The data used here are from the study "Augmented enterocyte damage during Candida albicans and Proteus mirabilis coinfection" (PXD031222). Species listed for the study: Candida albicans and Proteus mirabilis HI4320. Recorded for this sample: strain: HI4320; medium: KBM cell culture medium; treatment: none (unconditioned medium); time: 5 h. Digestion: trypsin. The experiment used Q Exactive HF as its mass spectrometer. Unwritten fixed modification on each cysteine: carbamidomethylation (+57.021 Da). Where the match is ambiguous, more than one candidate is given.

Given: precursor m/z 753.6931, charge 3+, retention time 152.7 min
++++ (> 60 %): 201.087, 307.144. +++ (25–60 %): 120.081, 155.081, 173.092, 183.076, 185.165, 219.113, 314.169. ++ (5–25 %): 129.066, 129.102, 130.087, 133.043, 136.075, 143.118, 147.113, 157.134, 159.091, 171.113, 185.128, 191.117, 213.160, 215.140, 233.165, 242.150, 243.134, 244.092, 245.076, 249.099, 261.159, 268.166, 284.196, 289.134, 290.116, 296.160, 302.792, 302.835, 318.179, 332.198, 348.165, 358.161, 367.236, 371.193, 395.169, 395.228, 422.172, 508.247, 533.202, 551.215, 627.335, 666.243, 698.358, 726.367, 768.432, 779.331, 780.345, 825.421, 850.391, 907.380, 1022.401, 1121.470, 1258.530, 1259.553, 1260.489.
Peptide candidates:
* EALVAFLEQHVDQLDEDCK, probability 99%
Theoretical neutral mass: 2258.0525 Da
Mass error: +2.2 ppm
Matched intensity: 82%
Cleavages seen: 12 of 18
Precursor neutral mass: 2258.057 Da
Order not fixed by the main ion series: E1-A2, V4-Q9
Annotation: 201.087 b2, 307.144 y2, 120.081 immonium F, 173.092 a2, 314.169 b3, 183.076 b2-H2O, 219.113 AF internal, 185.165 LV-CO internal, 666.243 y5, 296.160 b3-H2O, 129.102 y1-H2O, 191.117 AF-CO internal, 147.113 y1, 233.165 FL-CO internal, 422.172 y3, 551.215 y4, 395.228 b4-H2O, 1022.401 y8, 261.159 FL internal, 243.134 LE internal, 1258.530 y10, 290.116 y2-NH3, 1121.470 y9, 332.198 AFL internal, 130.087 y1-NH3, 213.160 LV internal, 215.140 LE-CO internal, 171.113 VA internal, 244.092 DQ internal, 907.380 y7, 533.202 y4-H2O, 284.196 ALV internal, 133.043 immonium C(cam), 395.169 EQH internal, 185.128 AL internal, 779.331 y6, 242.150 QL internal, 157.134 AL-CO internal, 289.134 y2-H2O, 245.076 DE internal, 318.179 VAF internal, 358.161 LDE internal, 143.118 VA-CO internal, 371.193 LEQ internal, 508.247 LEQH internal